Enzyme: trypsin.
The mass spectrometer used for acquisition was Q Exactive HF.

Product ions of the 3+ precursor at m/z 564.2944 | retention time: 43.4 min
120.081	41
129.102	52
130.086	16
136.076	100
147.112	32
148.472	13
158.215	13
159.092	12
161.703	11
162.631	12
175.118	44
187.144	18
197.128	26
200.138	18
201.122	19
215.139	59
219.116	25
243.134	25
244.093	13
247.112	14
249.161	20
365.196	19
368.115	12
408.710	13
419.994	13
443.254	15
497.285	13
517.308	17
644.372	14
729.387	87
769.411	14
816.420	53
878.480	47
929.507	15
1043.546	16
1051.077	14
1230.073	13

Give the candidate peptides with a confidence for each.
EIIYENLSPDDVKR - near certain, 99%

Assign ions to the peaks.
imm Y at 136.076, y1 at 175.118, int(LS) at 201.122, a2 at 215.139, b2 at 243.134, int(EN) at 244.093, y6²⁺ at 365.196, y7²⁺ at 408.710, y4 at 517.308, y6 at 729.387, y7 at 816.420, y8 at 929.507, y9 at 1043.546

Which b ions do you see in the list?
b2.

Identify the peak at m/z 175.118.
m/z 175.118 represents y1, namely the last residue (R), charge 1+.

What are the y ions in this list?
y1, y4, y6, y7, y8 and y9.